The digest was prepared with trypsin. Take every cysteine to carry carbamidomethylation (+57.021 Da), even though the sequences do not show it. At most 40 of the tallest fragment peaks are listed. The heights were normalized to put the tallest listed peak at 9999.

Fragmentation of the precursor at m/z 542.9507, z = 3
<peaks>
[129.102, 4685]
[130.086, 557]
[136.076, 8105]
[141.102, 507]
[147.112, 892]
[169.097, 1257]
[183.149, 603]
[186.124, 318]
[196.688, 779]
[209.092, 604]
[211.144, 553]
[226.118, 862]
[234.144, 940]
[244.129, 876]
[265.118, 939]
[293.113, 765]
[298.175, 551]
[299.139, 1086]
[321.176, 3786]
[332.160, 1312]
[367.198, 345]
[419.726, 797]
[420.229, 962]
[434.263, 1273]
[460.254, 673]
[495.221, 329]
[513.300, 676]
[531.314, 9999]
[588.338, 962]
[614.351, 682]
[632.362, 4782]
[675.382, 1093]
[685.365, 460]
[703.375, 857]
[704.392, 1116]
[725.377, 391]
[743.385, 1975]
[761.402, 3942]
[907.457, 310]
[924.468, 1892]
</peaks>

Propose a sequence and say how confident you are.
DKKPAYYETPLSSK
Confidence: near certain, 99%

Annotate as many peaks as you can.
531.314,y5
136.076,imm. Y
632.362,y6
129.102,y1-H2O
761.402,y7
321.176,y3
743.385,y7-H2O
924.468,y8
332.160,internal-PAY
434.263,y4
169.097,internal-PA
675.382,a6
234.144,y2
265.118,internal-YE-CO
147.112,y1
244.129,b2
226.118,b2-H2O
703.375,b6
293.113,internal-YE
614.351,y6-H2O
513.300,y5-H2O
460.254,internal-KPAY
183.149,internal-PL-CO
130.086,y1-NH3
211.144,internal-PL
298.175,internal-PLS
141.102,internal-PA-CO
685.365,b6-H2O
495.221,internal-PAYY

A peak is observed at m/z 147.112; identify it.
The signal at m/z 147.112 is annotated y1: the last residue (K), charge 1+.

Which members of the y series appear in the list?
y1, y2, y3, y4, y5, y6, y7 and y8.